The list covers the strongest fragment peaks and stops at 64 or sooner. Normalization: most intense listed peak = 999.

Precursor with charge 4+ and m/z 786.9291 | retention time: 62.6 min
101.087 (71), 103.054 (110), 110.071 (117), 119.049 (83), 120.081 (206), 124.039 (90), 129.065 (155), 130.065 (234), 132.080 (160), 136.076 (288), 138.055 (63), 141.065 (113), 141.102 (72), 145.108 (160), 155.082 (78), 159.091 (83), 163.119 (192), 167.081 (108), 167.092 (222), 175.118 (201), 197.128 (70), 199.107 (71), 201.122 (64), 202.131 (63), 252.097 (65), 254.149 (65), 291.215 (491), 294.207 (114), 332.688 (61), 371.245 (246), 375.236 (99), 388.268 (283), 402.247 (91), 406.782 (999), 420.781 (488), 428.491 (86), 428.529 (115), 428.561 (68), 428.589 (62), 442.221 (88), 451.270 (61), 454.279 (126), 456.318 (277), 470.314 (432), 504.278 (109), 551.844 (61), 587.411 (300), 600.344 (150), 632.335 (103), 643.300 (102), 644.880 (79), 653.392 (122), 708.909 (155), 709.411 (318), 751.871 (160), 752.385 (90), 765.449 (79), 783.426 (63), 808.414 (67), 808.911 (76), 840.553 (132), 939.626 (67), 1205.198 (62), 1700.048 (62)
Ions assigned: y1 +R (175.118); y3 +VT (375.236); y4 +E (504.278); y5 +Q (632.335); y7^2 +GH(+57.02) (442.221); y12^2 (751.871); y13^2 +I (808.414); b1 +(+144.10)-G (202.131); b3 +LK(+144.10) (587.411); b3^2 (294.207); b5^2 +PG (371.245); b6 +V (840.553); b6^2 (420.781); b7 +V (939.626); b7^2 (470.314); b8^2 +Y (551.844); b10^2 +EG (644.880); b11^2 +Q (708.909); b12^2 +L (765.449); y10-NH3^2 (643.300); PGV internal (254.149); Imm-H (110.071); Imm-Y (136.076); tag ion (145.108); y13^2 isotope (808.911)
ID: (+144.10)-GLK(+144.10)PGVVYEGQLISIQQYGH(+57.02)QEVTR (70%)

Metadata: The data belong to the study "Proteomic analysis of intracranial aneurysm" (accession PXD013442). Sampled organism(s): Homo sapiens. Sample conditions: material: brain vessel tissue; groups in itraq mix: control and three intracranial aneurysm subgroups (pooled). Protein digestion was performed with trypsin. Mass spectrometer: LTQ Orbitrap. Fragmentation method: HCD.